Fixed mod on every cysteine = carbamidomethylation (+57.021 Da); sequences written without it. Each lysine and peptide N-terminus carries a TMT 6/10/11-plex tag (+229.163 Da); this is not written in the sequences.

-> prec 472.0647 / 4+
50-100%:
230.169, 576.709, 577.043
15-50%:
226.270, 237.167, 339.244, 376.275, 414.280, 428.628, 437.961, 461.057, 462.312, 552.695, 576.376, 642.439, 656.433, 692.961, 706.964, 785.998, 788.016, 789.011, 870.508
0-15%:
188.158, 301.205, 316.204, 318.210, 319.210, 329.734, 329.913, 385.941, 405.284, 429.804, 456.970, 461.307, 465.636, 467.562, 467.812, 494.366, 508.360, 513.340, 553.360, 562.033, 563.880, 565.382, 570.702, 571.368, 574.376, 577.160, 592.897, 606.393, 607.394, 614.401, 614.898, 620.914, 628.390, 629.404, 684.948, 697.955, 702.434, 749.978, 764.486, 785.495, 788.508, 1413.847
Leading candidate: AKKPAGATPK (prob. 99%)
Modified residues: only the fixed ones | Chemical formula: C75[13C]16H157N17[15N]4O20 | Theoretical neutral mass: 1884.2332 Da | Explained intensity: 33% | Backbone bonds with an ion: 8 of 9 | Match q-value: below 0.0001 | Protein match: Histone H1.5 (H1-5, P16401) | Organism: Homo sapiens | Observed mass: 1884.230 Da
Matched peaks:
230.169 → cleaved tag
237.167 → y2++
301.205 → b1
329.734 → b2++
339.244 → b3+++
376.275 → y1
414.280 → b6+++
437.961 → b7+++
467.562 → parent-H2O++++
467.812 → parent-NH3++++
508.360 → b3++
574.376 → y3
614.401 → y8++
614.898 → y8++ M+1
620.914 → b6++
628.390 → y4-NH3
656.433 → b7++
697.955 → b8-H2O++
702.434 → y5
706.964 → b8++
870.508 → y7

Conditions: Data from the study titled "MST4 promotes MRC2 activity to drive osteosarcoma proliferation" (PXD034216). Sampled organism(s): Homo sapiens. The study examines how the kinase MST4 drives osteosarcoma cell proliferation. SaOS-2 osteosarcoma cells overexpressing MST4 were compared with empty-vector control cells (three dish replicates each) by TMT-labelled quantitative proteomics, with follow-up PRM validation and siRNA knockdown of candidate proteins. Conditions of this sample: strain: SaOS-2; material: osteosarcoma cells; tmt mix: MST4 overexpression and empty vector control, three replicates each. The protease here was trypsin. The spectra come from Orbitrap Fusion, and fragmentation was by HCD.